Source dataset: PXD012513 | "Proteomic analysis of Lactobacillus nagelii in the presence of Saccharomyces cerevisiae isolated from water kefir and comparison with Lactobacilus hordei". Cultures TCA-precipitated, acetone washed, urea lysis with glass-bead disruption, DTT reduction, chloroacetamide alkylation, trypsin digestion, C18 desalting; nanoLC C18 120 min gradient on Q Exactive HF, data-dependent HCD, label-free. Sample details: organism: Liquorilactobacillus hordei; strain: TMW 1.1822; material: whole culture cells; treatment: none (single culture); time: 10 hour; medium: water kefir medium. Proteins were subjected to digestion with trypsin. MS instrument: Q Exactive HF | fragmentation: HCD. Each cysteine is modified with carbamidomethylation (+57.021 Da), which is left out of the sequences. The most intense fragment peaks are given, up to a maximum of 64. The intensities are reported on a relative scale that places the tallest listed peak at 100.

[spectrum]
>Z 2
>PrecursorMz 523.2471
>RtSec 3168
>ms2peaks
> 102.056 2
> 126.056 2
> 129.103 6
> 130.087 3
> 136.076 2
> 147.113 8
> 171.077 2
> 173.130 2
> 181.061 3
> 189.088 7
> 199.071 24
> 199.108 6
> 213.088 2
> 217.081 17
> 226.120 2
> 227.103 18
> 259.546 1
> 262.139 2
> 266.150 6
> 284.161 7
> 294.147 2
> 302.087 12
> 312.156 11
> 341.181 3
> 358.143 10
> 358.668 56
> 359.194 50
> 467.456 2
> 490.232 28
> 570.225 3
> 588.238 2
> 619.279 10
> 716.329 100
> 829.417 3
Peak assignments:
716.329	y6
358.668	y6^2+
359.194	y3
490.232	y4
199.071	b2-18
227.103	internal PE
217.081	b2
312.156	b3-18
358.143	internal PEM
619.279	y5
147.113	y1
189.088	a2
199.108	internal PE-28
129.103	y1-18
570.225	internal PEMPD
829.417	y7
130.087	y1-17
341.181	y3-18
262.139	y2
102.056	a1
213.088	internal PD
Top hit: ESIPEMPDK [99%]
Modified residues: none; Elemental formula: C44H72N10O17S; Calculated monoisotopic mass: 1044.4798 Da; Precursor mass error: -0.1 ppm; Bond coverage: 7 of 8; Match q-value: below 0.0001; Protein: Aspartyl/glutamyl-tRNA(Asn/Gln) amidotransferase subunit B (gatB, A0A3Q8CX12); Position in protein: 291-299; Organism: Liquorilactobacillus hordei; Measured neutral mass: 1044.480 Da; Order not shown by the fragments: E1-S2